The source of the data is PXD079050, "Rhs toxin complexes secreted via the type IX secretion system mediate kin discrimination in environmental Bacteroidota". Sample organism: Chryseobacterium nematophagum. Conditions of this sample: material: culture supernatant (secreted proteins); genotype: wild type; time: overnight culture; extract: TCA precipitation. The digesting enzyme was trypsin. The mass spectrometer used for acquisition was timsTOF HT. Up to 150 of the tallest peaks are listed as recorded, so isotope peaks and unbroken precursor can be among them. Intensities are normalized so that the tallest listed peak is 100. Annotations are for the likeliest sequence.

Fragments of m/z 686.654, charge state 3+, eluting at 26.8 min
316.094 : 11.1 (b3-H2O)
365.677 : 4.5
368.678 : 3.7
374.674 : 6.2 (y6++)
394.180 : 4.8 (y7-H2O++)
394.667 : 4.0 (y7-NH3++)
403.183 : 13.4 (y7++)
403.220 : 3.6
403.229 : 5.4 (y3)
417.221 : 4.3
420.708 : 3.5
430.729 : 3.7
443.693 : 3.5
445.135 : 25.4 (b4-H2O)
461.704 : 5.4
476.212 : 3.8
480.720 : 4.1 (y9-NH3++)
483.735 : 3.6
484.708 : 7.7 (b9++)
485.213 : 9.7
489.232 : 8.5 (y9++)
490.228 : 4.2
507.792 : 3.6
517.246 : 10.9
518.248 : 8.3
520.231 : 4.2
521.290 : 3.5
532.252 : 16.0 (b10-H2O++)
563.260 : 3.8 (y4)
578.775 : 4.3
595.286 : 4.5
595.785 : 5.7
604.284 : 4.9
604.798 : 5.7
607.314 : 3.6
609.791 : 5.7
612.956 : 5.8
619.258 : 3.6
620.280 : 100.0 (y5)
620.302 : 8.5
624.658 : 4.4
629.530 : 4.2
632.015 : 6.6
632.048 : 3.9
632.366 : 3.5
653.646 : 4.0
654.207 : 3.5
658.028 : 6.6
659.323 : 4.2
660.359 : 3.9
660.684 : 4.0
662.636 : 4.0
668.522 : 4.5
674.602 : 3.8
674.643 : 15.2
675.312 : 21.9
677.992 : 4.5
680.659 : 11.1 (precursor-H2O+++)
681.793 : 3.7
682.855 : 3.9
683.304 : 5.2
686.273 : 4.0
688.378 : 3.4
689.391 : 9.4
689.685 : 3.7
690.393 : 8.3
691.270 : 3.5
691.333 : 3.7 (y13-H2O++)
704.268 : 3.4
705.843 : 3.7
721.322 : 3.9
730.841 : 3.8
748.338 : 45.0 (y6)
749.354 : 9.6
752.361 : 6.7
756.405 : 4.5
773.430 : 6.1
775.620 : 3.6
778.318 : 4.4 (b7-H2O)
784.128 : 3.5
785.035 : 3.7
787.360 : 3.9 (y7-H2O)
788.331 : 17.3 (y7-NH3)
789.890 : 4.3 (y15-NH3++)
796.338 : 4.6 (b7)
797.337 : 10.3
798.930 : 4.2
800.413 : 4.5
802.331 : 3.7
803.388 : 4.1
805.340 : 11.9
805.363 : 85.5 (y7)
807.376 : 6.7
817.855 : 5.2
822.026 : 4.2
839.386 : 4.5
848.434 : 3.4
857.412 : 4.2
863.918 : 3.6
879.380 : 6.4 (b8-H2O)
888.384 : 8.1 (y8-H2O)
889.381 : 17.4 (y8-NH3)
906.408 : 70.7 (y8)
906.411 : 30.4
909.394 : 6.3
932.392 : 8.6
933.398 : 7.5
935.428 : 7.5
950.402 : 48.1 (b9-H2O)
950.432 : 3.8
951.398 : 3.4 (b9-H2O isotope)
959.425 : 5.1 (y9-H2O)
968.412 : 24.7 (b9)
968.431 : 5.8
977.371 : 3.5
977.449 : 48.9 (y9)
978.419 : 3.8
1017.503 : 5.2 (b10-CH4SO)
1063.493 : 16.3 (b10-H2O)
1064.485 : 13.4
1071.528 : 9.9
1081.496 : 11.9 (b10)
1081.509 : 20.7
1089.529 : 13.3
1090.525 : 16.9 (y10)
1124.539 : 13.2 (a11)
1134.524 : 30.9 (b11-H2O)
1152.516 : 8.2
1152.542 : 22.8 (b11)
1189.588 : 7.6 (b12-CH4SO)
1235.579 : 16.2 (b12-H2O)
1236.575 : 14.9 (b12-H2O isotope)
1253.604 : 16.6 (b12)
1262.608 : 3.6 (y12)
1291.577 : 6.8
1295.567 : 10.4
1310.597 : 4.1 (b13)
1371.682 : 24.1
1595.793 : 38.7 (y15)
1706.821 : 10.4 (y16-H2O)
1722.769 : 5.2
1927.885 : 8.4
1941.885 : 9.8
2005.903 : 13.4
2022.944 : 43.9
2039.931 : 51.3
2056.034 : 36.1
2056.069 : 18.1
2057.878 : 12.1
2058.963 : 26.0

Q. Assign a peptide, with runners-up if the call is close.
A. EGM[Oxidation]EPVHTAIATGQGC[Carbamidomethyl]EVR, probability 0.99

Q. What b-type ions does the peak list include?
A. b7, b9, b10, b11, b12 and b13.

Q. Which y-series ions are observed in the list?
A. y3, y4, y5, y6, y7, y8, y9, y10, y12 and y15.